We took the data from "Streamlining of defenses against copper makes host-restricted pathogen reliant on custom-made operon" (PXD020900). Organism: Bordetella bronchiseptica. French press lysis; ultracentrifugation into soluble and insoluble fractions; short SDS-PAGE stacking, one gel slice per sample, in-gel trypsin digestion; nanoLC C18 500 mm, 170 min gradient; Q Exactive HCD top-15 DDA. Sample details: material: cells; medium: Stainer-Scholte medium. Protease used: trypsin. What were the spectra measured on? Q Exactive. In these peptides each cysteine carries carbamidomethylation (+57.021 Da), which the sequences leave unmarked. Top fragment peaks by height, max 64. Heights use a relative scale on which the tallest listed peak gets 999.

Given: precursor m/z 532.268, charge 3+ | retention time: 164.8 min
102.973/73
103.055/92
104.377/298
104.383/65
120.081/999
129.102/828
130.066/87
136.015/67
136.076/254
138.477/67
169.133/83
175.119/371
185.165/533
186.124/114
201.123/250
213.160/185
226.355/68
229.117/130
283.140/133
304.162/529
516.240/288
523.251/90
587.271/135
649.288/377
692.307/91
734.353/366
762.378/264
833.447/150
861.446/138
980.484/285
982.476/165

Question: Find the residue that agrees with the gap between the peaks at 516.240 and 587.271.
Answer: With a residue mass of 71.037, alanine (A) matches the gap of 71.031.

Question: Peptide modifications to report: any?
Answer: No reportable modification.

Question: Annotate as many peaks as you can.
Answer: 175.119 [y_1 +R]; 304.162 [y_2 +E]; 516.240 [y_4 +PD]; 587.271 [y_5 +A]; 734.353 [y_6 +F]; 649.288 [b_5]; 762.378 [b_6 +L]; 861.446 [b_7 +V]; 833.447 [a_7]; 185.165 [internal LV-CO]; 213.160 [internal LV]; 120.081 [imm(F)]; 136.076 [imm(Y)]

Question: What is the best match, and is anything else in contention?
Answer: DRDVYLVFAPDER (secure, 99%)

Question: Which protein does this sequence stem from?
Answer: Pantothenate synthetase (panC, Q7WF42), residues 81 to 93.

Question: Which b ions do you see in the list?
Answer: b5, b6 and b7.

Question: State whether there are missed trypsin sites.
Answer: 1; cleavage was missed after R2.

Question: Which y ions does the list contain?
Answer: y1, y2, y4, y5 and y6.